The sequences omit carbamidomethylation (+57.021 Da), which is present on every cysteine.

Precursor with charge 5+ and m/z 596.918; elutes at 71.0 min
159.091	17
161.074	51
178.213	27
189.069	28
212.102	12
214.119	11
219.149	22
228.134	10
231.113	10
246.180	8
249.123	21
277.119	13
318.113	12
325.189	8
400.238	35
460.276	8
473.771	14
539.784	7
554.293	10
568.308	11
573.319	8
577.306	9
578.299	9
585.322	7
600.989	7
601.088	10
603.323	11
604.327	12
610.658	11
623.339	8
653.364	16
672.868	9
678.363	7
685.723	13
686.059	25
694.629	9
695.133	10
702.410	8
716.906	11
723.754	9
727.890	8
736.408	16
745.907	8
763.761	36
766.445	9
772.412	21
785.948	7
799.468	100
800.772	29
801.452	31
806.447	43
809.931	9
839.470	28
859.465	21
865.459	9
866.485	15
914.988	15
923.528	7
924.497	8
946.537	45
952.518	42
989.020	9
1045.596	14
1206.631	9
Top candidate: GMEFVQGLSKPGRPHQWVFPK[GG]DVVK
Certainty: probable, 95%
Competing matches: GMEFVQGLSKPGRPHQWVFPKDVVK[GG] - unlikely, 5%
Modified residues: a diglycine remnant of ubiquitin on K21; Elemental formula: C137H210N38O35S; Share of listed intensity explained: 53%; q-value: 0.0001; Protein: E3 ubiquitin-protein ligase RNF213 (RNF213, Q63HN8); Protein positions: 4288-4312; Organism: Homo sapiens; Observed mass: 2979.554 Da
Fragment assignments for the first candidate:
imm W: 159.09
a2: 161.07
b2: 189.07
int VQ: 228.13
y2: 246.18
int EF-CO: 249.12
int EF: 277.12
b3: 318.11
y6 2+: 400.24
y4: 460.28
y7 2+: 473.77
int PK[GG]DV: 554.29
int PK[GG]DVV: 653.36
y5: 702.41
y19 3+: 763.76
y6: 799.47
y20 3+: 806.45
y21 3+: 839.47
y13-H2O 2+: 866.49
y7: 946.54
y15 2+: 952.52
y8: 1045.60

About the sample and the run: Material from Homo sapiens was analysed. Recorded for this sample: strain: HEK293T; material: cells; genotype: mysterin RING finger mutant (H4014N) overexpression; extract: K-ε-GG ubiquitin remnant peptide enrichment. Digested with trypsin. MS instrument: Orbitrap Fusion Lumos | fragmentation: HCD.